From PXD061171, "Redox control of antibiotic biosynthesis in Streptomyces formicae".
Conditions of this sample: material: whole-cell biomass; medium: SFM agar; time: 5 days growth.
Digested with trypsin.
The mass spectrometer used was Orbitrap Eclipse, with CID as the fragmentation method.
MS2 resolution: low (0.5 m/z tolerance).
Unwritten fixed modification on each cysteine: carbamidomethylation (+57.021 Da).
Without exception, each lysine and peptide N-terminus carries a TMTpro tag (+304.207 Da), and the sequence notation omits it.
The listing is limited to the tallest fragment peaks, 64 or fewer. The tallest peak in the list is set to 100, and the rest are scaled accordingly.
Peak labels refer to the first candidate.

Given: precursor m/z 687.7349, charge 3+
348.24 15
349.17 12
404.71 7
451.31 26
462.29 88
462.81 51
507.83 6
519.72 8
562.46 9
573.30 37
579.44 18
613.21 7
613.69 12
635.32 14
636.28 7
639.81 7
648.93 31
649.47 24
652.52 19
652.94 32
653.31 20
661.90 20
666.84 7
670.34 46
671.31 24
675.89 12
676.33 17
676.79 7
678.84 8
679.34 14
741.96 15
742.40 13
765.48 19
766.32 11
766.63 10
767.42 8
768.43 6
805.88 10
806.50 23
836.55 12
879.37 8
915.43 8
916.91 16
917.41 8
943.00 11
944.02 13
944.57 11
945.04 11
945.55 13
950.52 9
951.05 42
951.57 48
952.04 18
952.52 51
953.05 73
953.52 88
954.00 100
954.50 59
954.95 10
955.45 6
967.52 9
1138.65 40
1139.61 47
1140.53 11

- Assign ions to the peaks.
  451.31	y1 +K
579.44	y2 +Q
765.48	y3 +W
836.55	y4 +A
1138.65	y7 +NST
404.71	b2++ +AK
462.29	b3++ +D
613.69	b6++ +NST
648.93	b7++ +A
741.96	b8++ +W
805.88	b9++ +Q
639.81	b7-H2O++
348.24	a1
766.32	y3 iso1

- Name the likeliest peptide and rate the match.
  AKDNSTAWQK - firm

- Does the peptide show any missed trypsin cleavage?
  1, located after K2.

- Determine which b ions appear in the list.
  b2, b3, b6, b7, b8 and b9.